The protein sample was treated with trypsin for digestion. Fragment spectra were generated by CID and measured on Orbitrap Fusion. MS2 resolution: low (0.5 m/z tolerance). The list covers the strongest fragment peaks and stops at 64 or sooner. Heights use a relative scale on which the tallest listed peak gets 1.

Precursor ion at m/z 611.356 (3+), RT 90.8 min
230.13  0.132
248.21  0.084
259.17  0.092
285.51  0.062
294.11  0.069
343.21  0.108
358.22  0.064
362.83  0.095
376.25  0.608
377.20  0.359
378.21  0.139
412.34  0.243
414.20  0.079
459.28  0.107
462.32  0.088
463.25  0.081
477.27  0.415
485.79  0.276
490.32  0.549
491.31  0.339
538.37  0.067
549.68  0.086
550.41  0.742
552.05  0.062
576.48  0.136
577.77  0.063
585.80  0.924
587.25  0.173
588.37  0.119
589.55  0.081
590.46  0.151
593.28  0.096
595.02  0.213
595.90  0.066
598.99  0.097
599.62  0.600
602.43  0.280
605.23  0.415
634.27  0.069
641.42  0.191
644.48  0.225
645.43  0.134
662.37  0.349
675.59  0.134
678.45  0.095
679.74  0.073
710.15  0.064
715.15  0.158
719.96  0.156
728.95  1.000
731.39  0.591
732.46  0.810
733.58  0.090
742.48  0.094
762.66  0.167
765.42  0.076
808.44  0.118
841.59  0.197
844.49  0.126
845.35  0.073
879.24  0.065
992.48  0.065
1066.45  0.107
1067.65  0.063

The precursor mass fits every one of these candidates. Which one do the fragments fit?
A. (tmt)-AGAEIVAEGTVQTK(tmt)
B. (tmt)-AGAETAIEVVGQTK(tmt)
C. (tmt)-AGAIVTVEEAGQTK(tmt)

C, sequence (tmt)-AGAIVTVEEAGQTK(tmt).

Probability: 0.99
Peak annotations: 728.95 (b13 2+), 585.80 (b10 2+), 550.41 (b9 2+), 376.25 (y1), 477.27 (y2), 662.37 (y4), 485.79 (b8 2+), 412.34 (b7-H2O 2+), 841.59 (b7), 641.42 (b5), 587.25 (y9-H2O 2+ or y3-H2O), 719.96 (b13-H2O 2+), 844.49 (y6-H2O), 459.28 (y2-H2O), 678.45 (b12 2+), 742.48 (b6), 845.35 (y6-H2O isotope)